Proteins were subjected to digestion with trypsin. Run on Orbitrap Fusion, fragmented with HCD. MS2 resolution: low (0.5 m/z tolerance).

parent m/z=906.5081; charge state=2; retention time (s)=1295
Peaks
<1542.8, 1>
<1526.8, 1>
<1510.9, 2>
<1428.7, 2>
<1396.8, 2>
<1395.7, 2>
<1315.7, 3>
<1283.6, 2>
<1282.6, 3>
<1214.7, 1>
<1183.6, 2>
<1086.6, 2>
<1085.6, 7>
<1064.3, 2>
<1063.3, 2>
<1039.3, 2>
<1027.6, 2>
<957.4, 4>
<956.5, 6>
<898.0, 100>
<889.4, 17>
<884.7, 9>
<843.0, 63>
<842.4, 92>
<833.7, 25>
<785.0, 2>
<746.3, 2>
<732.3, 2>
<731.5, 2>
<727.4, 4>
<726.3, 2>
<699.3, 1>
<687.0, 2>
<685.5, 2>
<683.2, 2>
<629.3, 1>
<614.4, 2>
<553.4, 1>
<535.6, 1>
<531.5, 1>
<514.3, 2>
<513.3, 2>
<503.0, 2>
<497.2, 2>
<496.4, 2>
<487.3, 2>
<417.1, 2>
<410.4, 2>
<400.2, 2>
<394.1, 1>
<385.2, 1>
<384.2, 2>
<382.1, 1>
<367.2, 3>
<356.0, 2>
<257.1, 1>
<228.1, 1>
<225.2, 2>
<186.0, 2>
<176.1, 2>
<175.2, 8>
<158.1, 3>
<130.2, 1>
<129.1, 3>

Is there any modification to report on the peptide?
No, none.

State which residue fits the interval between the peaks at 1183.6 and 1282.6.
The gap amounts to 99.0; the matching residue is valine (V) at residue mass 99.1.

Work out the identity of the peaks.
ion	m/z
y(5)	629.3
y(9)	1085.6
y(11)	1315.7
b(6)	727.4
b(10)	1183.6
b(11)	1282.6
b(12)	1395.7
b(14)(2+)	833.7
b(3)-NH3	367.2
y(9) isotope	1086.6
b(11) isotope	1283.6
b(12) isotope	1396.8

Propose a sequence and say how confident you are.
RLNITEEQQAVLNRK - high, 99%

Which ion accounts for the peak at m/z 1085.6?
m/z 1085.6 represents y(9), namely the last 9 residues (EQQAVLNRK), charge 1+.

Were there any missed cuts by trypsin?
missed=2; after R1 and R14.

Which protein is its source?
Echinoderm microtubule-associated protein-like 1 (Eml1, Q05BC3), residues 65 to 79.

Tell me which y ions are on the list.
y5, y9 and y11.